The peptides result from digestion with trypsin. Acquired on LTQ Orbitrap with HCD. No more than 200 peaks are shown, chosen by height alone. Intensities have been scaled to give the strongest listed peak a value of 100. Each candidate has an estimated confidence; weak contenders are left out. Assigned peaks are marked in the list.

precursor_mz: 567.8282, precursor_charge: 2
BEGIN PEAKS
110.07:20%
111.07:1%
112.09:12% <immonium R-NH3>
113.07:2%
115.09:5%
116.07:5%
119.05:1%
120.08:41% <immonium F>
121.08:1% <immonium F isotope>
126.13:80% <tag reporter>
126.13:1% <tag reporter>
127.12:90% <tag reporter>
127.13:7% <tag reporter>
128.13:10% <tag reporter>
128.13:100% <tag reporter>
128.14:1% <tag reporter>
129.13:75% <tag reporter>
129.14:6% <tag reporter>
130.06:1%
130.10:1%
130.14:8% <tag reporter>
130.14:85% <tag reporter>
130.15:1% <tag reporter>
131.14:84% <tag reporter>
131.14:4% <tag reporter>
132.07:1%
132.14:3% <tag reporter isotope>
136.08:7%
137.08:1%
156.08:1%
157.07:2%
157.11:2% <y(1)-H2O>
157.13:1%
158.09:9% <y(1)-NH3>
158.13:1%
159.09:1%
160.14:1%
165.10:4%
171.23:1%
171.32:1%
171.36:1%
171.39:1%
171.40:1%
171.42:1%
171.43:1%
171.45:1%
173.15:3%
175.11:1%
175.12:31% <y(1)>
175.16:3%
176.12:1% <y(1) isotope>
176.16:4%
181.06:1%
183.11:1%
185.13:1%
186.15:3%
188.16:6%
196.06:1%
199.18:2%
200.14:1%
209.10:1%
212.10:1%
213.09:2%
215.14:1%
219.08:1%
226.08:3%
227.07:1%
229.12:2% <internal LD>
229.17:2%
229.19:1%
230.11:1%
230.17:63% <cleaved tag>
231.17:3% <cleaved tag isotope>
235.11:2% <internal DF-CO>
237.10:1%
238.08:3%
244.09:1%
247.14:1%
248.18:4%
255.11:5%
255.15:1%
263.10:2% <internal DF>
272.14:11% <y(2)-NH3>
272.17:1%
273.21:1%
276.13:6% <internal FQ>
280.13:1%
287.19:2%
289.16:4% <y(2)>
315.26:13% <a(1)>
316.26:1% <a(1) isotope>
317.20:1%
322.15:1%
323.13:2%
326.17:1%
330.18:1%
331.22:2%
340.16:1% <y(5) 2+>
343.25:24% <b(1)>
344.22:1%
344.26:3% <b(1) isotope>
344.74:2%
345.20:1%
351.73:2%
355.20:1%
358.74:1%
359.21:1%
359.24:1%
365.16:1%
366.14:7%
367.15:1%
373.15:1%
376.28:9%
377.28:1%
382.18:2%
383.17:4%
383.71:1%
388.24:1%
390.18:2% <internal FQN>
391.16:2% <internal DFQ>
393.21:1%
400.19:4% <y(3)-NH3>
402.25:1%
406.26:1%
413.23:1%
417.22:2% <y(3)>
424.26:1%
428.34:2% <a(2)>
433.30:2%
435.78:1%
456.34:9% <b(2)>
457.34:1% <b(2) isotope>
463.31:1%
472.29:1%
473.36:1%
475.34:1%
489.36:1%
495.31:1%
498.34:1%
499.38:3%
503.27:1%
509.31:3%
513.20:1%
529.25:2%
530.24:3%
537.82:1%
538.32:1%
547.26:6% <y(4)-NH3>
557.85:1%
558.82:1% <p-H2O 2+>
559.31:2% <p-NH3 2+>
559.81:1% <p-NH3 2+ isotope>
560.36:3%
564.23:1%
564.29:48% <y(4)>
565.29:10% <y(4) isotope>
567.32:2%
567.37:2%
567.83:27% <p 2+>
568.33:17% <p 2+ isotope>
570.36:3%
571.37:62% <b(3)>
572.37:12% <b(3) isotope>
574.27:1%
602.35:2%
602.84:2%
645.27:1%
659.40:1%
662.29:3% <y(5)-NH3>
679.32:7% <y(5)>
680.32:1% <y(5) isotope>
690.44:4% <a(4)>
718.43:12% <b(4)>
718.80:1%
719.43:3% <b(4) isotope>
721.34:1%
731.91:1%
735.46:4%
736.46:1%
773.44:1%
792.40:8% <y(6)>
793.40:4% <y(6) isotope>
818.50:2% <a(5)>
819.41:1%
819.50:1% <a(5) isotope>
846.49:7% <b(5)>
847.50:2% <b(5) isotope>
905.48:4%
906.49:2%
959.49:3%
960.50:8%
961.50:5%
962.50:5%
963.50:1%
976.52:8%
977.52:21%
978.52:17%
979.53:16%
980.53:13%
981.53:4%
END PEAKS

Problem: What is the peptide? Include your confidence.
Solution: [+229.1629]-LLDFQNR
Assignment confidence: 85%
Other possibilities: [+229.1629]-LIDFQNR (10%)
The I/L forms fit the peaks equally well.

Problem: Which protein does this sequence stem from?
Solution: DEP domain-containing protein 7 (DEPDC7, Q96QD5), residues 349 to 355; the same sequence is also encoded elsewhere (other genes: 1).

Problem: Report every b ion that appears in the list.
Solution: b1, b2, b3, b4 and b5.

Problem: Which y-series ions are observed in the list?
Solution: y1, y2, y3, y4, y5 and y6.

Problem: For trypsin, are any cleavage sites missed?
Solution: Zero missed sites.